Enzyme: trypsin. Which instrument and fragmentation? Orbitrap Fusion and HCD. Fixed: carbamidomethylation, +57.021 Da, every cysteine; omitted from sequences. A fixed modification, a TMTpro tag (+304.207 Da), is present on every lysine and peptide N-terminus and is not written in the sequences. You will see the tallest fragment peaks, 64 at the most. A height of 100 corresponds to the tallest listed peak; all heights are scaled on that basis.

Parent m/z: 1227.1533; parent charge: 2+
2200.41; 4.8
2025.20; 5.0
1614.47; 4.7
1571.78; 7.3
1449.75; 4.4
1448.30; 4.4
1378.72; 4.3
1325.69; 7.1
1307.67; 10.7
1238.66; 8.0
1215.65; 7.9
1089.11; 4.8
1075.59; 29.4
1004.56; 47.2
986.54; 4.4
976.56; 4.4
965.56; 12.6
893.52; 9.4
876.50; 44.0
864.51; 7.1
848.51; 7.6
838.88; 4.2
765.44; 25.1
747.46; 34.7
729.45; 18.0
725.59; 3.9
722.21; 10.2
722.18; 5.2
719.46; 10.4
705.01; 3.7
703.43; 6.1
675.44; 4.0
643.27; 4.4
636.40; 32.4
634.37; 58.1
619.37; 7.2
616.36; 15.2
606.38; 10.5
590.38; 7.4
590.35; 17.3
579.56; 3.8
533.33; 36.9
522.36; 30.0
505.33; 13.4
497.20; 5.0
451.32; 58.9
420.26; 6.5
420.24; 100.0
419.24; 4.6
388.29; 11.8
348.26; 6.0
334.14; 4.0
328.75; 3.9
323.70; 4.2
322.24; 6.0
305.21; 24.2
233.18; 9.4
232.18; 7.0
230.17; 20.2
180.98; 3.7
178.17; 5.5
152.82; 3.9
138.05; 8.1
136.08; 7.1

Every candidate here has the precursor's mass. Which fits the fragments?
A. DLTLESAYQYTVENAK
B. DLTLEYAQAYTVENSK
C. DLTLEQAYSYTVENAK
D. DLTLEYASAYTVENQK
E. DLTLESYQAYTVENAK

Chosen: C (DLTLEQAYSYTVENAK).

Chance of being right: 99%
Assigned peaks: [(136.08, "imm(Y)"), (305.21, "intact tag"), (420.24, "b1"), (451.32, "y1"), (505.33, "a2"), (522.36, "y2"), (533.33, "b2"), (606.38, "a3"), (616.36, "b3-18"), (619.37, "y3-17"), (634.37, "b3"), (636.40, "y3"), (719.46, "a4"), (729.45, "b4-18"), (747.46, "b4"), (765.44, "y4"), (848.51, "a5"), (864.51, "y5"), (876.50, "b5"), (965.56, "y6"), (976.56, "a6"), (986.54, "b6-18"), (1004.56, "b6"), (1075.59, "b7"), (1215.65, "y8"), (1238.66, "b8"), (1307.67, "b9-18"), (1325.69, "b9"), (1378.72, "y9"), (1449.75, "y10"), (1571.78, "b11-18")]